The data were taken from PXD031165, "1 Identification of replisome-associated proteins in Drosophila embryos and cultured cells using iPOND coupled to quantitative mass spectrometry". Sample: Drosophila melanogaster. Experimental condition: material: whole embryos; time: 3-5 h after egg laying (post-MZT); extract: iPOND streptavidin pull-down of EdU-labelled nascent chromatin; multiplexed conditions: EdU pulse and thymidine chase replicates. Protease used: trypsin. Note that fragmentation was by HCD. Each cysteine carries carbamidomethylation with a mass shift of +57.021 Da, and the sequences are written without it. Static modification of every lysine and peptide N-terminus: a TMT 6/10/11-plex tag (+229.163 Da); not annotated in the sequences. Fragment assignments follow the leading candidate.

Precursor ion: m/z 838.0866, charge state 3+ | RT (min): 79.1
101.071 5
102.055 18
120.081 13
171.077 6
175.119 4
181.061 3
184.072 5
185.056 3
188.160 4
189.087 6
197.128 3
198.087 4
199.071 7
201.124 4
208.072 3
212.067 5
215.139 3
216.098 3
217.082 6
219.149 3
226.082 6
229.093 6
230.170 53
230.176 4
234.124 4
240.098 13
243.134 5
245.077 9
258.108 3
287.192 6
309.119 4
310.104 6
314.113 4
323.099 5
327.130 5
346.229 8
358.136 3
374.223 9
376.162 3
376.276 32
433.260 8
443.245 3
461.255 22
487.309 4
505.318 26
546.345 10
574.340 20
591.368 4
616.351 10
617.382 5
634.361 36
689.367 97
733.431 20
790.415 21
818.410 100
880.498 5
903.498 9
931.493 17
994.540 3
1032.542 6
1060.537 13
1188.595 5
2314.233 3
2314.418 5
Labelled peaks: 376.276 -> y_1; 505.318 -> y_2; 634.361 -> y_3; 733.431 -> y_4; 880.498 -> y_5; 994.540 -> y_6; 287.192 -> b_1; 374.223 -> b_2; 461.255 -> b_3; 574.340 -> b_4; 689.367 -> b_5; 818.410 -> b_6; 931.493 -> b_7; 1060.537 -> b_8; 1188.595 -> b_9; 487.309 -> y_2-H2O; 616.351 -> y_3-H2O; 443.245 -> b_3-H2O; 346.229 -> a_2; 433.260 -> a_3; 546.345 -> a_4; 790.415 -> a_6; 903.498 -> a_7; 1032.542 -> a_8; 189.087 -> internal-SE-CO; 198.087 -> internal-QS-H2O; 199.071 -> internal-SE-H2O; 201.124 -> internal-SL; 215.139 -> internal-EI-CO; 216.098 -> internal-QS; 217.082 -> internal-SE; 229.093 -> internal-NN; 240.098 -> internal-EQ-H2O; 243.134 -> internal-EI; 245.077 -> internal-DE; 258.108 -> internal-EQ; 358.136 -> internal-ENN; 376.162 -> internal-NNF; 101.071 -> Imm-Q; 102.055 -> Imm-E; 120.081 -> Imm-F; 230.170 -> cleaved tag
Rank 1: GSSLDEIEQSENNFVEEK
Probability: 0.99
Modified residues: only the fixed ones
Elemental formula: C101[13C]8H172N24[15N]2O41
Calculated mass: 2511.2382 Da
Mass error: -0.1 ppm
Matched intensity: 88%
Bonds covered: 15 of 17